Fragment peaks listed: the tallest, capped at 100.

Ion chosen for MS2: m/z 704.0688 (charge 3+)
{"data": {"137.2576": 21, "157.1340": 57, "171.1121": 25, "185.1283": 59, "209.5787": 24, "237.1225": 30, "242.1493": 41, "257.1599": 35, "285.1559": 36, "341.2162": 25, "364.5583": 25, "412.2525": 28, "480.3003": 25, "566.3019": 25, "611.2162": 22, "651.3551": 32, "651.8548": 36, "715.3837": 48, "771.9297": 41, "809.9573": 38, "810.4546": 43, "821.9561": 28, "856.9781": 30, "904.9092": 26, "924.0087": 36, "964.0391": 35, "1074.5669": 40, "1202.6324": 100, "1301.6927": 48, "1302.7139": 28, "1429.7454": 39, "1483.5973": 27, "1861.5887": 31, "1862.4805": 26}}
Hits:
- LAGGVAVIQVGAATEVELKER (0.90)
Modified residues: none | Elemental formula: C92H160N26O30 | Calculated mass: 2109.1794 Da | Intensity explained: 57% | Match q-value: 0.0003 | Protein match: Chaperonin GroEL (groL, A0A4P9CBZ7) | Organism: Eubacterium maltosivorans | Precursor neutral mass: 2109.185 Da
Assignments: 157.1340 is a(2); 171.1121 is int VA; 185.1283 is b(2); 242.1493 is b(3); 285.1559 is int QVG; 341.2162 is int VIQ; 412.2525 is int AVIQ; 651.3551 is y(12)++; 651.8548 is y(12)++ iso1; 715.3837 is y(13)++; 771.9297 is y(14)++; 856.9781 is y(16)++; 1074.5669 is y(9); 1202.6324 is y(11); 1301.6927 is y(12); 1429.7454 is y(13)

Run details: This sample is of Eubacterium maltosivorans origin. The proteins underwent trypsin digestion. The instrument in this experiment was Orbitrap Exploris 480; ions were fragmented by HCD.